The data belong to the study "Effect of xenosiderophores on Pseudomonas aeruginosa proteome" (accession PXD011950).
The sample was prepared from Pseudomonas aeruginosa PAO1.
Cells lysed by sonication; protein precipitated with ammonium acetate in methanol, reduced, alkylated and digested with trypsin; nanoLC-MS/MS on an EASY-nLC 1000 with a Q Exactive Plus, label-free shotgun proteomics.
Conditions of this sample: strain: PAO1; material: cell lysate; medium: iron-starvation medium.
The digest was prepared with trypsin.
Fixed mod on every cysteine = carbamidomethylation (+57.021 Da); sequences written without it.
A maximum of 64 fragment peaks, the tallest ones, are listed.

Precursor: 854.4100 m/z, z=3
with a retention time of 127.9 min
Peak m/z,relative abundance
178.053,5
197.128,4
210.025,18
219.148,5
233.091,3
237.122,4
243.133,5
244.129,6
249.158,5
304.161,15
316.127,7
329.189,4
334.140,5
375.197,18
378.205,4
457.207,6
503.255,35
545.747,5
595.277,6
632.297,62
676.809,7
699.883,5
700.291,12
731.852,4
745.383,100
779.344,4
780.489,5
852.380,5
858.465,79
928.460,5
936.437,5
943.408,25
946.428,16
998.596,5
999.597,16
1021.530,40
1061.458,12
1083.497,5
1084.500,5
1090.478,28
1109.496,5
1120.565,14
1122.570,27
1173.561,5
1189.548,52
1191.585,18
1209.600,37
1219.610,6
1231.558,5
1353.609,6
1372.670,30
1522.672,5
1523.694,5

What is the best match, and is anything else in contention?
KDPPFDNEFVYSTYLLEQAER 0.99

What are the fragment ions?
243.133: internal LE; 244.129: b2+; 304.161: y2+; 375.197: y3+; 457.207: internal DPPF; 503.255: y4+; 545.747: b9++; 595.277: b10++; 632.297: y5+; 676.809: b11++; 700.291: internal PPFDNE; 745.383: y6+; 852.380: b14++; 858.465: y7+; 943.408: b8+; 1021.530: y8+; 1090.478: b9+; 1122.570: y9+; 1189.548: b10+; 1191.585: y10-H2O+; 1209.600: y10+; 1372.670: y11+; 1522.672: b13-H2O+

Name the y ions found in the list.
y2, y3, y4, y5, y6, y7, y8, y9, y10 and y11.

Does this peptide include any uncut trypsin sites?
1, located after K1.

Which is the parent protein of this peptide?
Glutathione synthetase (gshB, Q9I697), residues 88 to 108.

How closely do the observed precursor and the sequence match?
Theory gives m/z 854.4113; the error is then -1.6 ppm.